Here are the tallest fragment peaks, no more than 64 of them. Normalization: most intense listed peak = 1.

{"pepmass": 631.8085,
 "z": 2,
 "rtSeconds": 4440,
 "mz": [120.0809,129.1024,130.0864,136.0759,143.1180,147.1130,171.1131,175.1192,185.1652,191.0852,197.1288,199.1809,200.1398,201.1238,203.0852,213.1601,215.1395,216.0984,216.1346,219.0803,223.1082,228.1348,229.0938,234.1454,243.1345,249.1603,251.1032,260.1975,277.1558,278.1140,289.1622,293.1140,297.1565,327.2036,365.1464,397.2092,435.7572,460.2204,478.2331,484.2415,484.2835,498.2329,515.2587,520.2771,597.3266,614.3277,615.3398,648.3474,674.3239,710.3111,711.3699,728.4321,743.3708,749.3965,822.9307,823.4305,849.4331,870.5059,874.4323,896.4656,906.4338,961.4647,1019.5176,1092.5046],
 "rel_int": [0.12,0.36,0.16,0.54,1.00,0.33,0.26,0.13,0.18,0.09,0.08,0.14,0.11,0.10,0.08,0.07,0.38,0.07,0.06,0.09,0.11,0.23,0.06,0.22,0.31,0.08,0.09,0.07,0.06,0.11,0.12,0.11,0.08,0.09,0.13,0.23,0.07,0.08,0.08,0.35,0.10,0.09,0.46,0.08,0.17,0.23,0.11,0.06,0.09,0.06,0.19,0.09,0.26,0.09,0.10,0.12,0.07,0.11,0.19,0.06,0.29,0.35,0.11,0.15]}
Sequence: GIMSYNLSYSK - 0.99
Mods: none; Formula: C56H87N13O18S; Precursor error: +0.9 ppm; Share of listed intensity explained: 45%; Cleavages seen: 9 of 10; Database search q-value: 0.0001; Protein: POTRA domain protein, ShlB-type (tpsB2, D5RCX9); Location: 379-389; Species: Fusobacterium nucleatum; Measured neutral mass: 1261.602 Da; Residues the ladder does not order: G1-I2
Ion assignments: 129.1024 -> y1-H2O, 130.0864 -> y1-NH3, 136.0759 -> imm. Y, 143.1180 -> a2, 147.1130 -> y1, 171.1131 -> b2, 216.1346 -> y2-H2O, 234.1454 -> y2, 365.1464 -> internal-SYN, 397.2092 -> y3, 478.2331 -> internal-SYNL, 484.2415 -> y4, 597.3266 -> y5, 711.3699 -> y6, 874.4323 -> y7, 961.4647 -> y8, 1092.5046 -> y9
Apparently also in the isolation window: ELLYEVPEGGR, charge 2, m/z 631.32; its peaks: 175.1192 -> y1, 243.1345 -> b2, 289.1622 -> y3, 515.2587 -> y5, 614.3277 -> y6, 743.3708 -> y7, 906.4338 -> y8, 1019.5176 -> y9

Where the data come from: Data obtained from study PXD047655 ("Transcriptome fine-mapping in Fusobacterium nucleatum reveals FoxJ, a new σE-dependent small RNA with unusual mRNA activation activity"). The sample analysed here came from Fusobacterium nucleatum subsp. nucleatum ATCC 23726. The sample: strain: ATCC 23726; material: cells; genome: NZ_CP028109.1. The peptides come from proteins digested with trypsin. MS/MS on Orbitrap Fusion, fragmentation by HCD.